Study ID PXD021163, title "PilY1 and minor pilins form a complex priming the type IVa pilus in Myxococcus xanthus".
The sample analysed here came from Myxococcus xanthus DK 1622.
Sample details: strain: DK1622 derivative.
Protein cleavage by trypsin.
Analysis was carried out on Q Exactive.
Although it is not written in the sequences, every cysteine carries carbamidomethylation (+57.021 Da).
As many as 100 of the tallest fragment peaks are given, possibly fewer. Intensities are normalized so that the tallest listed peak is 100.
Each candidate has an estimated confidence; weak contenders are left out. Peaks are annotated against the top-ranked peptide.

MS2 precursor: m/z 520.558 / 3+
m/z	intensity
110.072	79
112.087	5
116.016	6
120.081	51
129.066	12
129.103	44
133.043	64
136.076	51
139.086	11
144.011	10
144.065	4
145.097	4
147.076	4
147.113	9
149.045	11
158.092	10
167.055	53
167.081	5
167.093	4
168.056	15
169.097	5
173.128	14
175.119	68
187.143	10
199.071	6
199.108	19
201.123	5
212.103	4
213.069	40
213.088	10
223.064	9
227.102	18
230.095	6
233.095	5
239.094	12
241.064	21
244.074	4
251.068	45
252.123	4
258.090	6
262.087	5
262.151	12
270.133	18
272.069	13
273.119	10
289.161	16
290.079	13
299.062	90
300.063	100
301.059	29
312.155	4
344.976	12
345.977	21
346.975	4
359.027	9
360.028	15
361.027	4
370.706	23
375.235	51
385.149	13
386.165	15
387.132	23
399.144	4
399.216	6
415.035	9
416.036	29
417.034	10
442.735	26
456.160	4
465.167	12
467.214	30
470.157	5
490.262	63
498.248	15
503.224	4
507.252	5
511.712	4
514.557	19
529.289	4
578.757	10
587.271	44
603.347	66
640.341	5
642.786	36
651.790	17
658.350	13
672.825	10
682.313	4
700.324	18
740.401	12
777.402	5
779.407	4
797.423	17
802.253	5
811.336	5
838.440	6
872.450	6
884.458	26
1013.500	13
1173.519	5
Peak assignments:
110.072  Imm-H
112.087  Imm-R-NH3
133.043  a1
158.092  y1-NH3
173.128  LS-CO internal
175.119  y1
199.108  PE-CO internal
201.123  LS internal
227.102  PE internal
230.095  a2
258.090  b2
262.087  EC-CO internal
262.151  y2
272.069  EC-H2O internal
290.079  EC internal
370.706  y6++
375.235  y3
387.132  b3
399.216  y7++
442.735  y8++
467.214  y12+++
470.157  b8-H2O++
490.262  y4
498.248  y9-H2O++
507.252  y9++
514.557  precursor-H2O+++
578.757  y10-NH3++
587.271  y10++
603.347  y5
642.786  y11-H2O++
651.790  y11++
700.324  y12++
740.401  y6
779.407  y7-H2O
797.423  y7
802.253  b7-H2O
884.458  y8
1013.500  y9
1173.519  y10
Leading candidate: CPECESGHLDLSR
Assignment confidence: 99%
PTMs: only the fixed ones
Cleavages seen: 12 of 12
Taxon: Myxococcus xanthus
Observed mass: 1558.652 Da
Order not shown by the fragments: none